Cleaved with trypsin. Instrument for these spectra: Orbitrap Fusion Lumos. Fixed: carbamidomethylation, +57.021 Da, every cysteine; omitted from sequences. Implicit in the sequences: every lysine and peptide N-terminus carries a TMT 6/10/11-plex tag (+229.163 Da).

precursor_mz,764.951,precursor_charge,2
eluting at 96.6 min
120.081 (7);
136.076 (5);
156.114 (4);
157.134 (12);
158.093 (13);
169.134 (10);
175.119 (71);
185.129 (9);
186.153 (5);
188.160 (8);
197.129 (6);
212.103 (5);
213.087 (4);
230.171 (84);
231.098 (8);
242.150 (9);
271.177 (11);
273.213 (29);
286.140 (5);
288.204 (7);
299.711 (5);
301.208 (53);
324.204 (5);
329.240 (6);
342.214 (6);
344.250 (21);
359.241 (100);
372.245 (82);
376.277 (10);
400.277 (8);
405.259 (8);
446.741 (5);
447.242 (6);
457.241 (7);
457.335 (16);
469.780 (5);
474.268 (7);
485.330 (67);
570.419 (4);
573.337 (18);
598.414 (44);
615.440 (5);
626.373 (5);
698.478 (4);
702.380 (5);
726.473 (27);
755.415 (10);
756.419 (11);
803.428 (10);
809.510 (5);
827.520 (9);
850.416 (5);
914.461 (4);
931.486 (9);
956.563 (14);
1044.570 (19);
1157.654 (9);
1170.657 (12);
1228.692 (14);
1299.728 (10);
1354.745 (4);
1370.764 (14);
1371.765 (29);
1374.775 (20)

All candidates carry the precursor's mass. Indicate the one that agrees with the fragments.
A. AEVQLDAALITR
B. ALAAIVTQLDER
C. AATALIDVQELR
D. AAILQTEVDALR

Result: D, AAILQTEVDALR.

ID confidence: 0.99
Assignments:
ion	m/z
int AI-CO	157.134
y1-NH3	158.093
y1	175.119
int AI	185.129
int TE-H2O	213.087
tag ion	230.171
int TE	231.098
int LQ	242.150
y2-NH3	271.177
a1	273.213
int VDA	286.140
y2	288.204
b1	301.208
y3-NH3	342.214
a2	344.250
y3	359.241
b2	372.245
y4-NH3	457.241
a3	457.335
y4	474.268
b3	485.330
a4	570.419
y5	573.337
b4	598.414
a5	698.478
y6	702.380
b5	726.473
y7	803.428
b6-H2O	809.510
b6	827.520
y8-NH3	914.461
y8	931.486
b7	956.563
y9	1044.570
y10	1157.654
b9	1170.657
y11	1228.692